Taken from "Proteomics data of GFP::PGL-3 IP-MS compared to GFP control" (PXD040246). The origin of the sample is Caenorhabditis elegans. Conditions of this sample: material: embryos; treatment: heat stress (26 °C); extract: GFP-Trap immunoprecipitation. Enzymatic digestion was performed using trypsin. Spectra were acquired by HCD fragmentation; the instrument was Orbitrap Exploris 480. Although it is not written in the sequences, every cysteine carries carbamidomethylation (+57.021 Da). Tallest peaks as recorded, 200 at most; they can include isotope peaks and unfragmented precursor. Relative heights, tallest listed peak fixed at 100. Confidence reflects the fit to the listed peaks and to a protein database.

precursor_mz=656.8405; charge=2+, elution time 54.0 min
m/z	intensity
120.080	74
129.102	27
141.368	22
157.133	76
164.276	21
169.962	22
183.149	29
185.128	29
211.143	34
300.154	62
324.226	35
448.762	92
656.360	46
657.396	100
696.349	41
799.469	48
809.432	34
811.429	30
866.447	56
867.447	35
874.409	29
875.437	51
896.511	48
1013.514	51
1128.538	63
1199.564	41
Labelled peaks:
| m/z | ion |
|---|---|
| 696.349 | y5 |
| 809.432 | y6 |
| 866.447 | y7 |
| 1013.514 | y8 |
| 1128.538 | y9 |
| 1199.564 | y10 |
| 185.128 | b2 |
| 300.154 | b3 |
| 157.133 | a2 |
| 120.080 | Imm-F |
| 867.447 | y7 iso1 |
Proposed sequence: IADFGLATWYR [99%]
Modified residues: none; Calculated mass: 1311.6612 Da; Error: +4.0 ppm; Bond coverage: 6 of 10; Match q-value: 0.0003; Source protein: non-specific serine/threonine protein kinase (kin-34, O44546); Location: 165-175; Residues whose order the peaks leave open: A7-R11